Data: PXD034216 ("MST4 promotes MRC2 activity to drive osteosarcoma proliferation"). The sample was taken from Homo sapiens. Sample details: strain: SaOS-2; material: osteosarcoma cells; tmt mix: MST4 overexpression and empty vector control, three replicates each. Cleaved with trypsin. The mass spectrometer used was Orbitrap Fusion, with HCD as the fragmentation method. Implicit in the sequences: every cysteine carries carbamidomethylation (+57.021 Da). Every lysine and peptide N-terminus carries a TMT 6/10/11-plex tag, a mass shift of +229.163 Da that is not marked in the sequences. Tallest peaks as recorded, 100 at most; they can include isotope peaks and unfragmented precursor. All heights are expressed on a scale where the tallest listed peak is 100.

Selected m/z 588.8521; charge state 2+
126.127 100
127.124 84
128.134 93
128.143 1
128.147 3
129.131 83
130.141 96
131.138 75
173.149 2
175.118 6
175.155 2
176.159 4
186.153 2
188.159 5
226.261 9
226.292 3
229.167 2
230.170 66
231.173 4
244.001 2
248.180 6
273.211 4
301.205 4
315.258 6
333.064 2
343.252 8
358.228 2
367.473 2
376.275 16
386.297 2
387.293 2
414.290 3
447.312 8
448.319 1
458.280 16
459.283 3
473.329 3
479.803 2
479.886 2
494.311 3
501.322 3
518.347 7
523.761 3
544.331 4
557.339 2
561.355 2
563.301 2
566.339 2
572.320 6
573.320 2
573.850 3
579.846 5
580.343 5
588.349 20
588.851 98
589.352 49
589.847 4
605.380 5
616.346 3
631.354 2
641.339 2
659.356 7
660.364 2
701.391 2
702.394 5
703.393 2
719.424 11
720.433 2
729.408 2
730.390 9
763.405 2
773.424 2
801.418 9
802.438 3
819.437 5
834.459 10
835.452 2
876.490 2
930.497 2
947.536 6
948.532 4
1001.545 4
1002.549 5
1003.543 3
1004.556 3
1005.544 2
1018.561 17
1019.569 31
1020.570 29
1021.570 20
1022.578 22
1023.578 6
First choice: IDNSAAK
Confidence: 65%
Alternative assignments: LDNSAAK (35%)
These differ only by I and L, which have the same mass.
Precursor neutral mass: 1175.690 Da
Peak assignments, taking the likeliest candidate: 126.127 reporter ion, 127.124 reporter ion, 128.134 reporter ion, 129.131 reporter ion, 130.141 reporter ion, 131.138 reporter ion, 230.170 cleaved tag, 231.173 cleaved tag iso1, 315.258 a1, 343.252 b1, 376.275 y1, 447.312 y2, 448.319 y2 iso1, 458.280 b2, 459.283 b2 iso1, 501.322 y3-NH3, 518.347 y3, 544.331 a3, 572.320 b3, 573.320 b3 iso1, 579.846 prec-H2O(2+), 580.343 prec-NH3(2+), 588.851 prec(2+), 589.352 prec(2+) iso1, 605.380 y4, 641.339 b4-H2O, 659.356 b4, 660.364 b4 iso1, 702.394 y5-NH3, 703.393 y5-NH3 iso1, 719.424 y5, 720.433 y5 iso1, 730.390 b5, 801.418 b6, 834.459 y6